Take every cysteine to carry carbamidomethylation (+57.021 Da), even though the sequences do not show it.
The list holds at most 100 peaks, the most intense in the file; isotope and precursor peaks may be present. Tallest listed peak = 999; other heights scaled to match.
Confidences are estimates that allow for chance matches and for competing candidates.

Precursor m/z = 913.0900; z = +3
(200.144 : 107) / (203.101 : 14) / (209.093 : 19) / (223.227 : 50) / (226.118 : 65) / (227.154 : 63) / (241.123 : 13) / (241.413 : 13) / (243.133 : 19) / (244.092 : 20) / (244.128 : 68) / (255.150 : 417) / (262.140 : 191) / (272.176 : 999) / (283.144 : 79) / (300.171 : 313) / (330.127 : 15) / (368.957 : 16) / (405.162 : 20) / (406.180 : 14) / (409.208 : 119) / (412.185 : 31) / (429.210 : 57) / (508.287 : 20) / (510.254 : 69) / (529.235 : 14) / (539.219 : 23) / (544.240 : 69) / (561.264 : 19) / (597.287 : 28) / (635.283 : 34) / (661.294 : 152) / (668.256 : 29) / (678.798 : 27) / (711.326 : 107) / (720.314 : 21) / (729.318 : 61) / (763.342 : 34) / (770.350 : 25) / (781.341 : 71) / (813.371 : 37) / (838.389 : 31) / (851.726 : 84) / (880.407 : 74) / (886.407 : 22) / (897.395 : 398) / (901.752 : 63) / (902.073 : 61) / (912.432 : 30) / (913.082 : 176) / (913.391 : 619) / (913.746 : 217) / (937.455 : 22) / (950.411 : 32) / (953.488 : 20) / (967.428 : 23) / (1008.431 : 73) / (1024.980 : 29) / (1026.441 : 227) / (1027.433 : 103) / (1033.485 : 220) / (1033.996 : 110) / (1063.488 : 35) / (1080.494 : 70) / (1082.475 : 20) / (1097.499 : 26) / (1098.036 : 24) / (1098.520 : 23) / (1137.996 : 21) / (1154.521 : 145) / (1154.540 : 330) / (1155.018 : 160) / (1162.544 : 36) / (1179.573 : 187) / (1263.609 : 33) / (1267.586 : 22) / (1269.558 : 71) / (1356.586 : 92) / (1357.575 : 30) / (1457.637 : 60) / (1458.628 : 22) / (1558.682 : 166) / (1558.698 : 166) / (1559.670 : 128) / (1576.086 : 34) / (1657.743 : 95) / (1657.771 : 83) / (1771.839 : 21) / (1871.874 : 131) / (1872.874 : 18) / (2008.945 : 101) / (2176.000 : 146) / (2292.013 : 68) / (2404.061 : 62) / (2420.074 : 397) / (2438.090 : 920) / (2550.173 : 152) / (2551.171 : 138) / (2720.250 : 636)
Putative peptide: WLEDQGHTLVTTSDKEGENSTFDK, 99%
Modifications: none
Molecular formula: C117H177N31O45
Peak assignments: 203.101 [internal-TT] | 243.133 [internal-LE] | 244.092 [internal-DQ] | 244.128 [y2-18] | 262.140 [y2] | 272.176 [a2] | 300.171 [b2] | 405.162 [internal-TTSD] | 409.208 [y3] | 429.210 [b3] | 510.254 [y4] | 544.240 [b4] | 597.287 [y5] | 635.283 [y11^2+] | 678.798 [y12^2+] | 711.326 [y6] | 720.314 [y13-18^2+] | 729.318 [b6] | 770.350 [y21^3+] | 813.371 [y22^3+] | 897.395 [y8] | 967.428 [b8] | 1008.431 [y9-18] | 1024.980 [y19-17^2+] | 1026.441 [y9] | 1033.485 [y19^2+] | 1033.996 [y19^2+ M+1] | 1063.488 [b9-17] | 1154.540 [y10] | 1162.544 [b10-17] | 1179.573 [b10] | 1263.609 [b11-17] | 1267.586 [y23-17^2+] | 1269.558 [y11] | 1356.586 [y12] | 1457.637 [y13] | 1458.628 [y13 M+1] | 1558.682 [y14] | 1657.743 [y15] | 1871.874 [y17] | 1872.874 [y17 M+1] | 2008.945 [y18] | 2176.000 [y20-18] | 2292.013 [y21-17] | 2420.074 [y22-18] | 2438.090 [y22]

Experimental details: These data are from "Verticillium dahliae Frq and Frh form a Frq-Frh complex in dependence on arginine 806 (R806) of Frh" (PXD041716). The sample originates from Verticillium dahliae JR2. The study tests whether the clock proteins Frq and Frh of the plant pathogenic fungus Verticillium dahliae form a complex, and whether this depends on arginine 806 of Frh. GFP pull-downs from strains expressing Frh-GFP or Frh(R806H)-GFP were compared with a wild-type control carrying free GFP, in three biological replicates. Recorded for this sample: strain: JR2; material: mycelium; medium: simulated xylem medium; time: 2 days; extract: GFP pull-down eluate. Protease: trypsin. The data come from Q Exactive HF. Note that fragments of known charge are reported as if singly charged.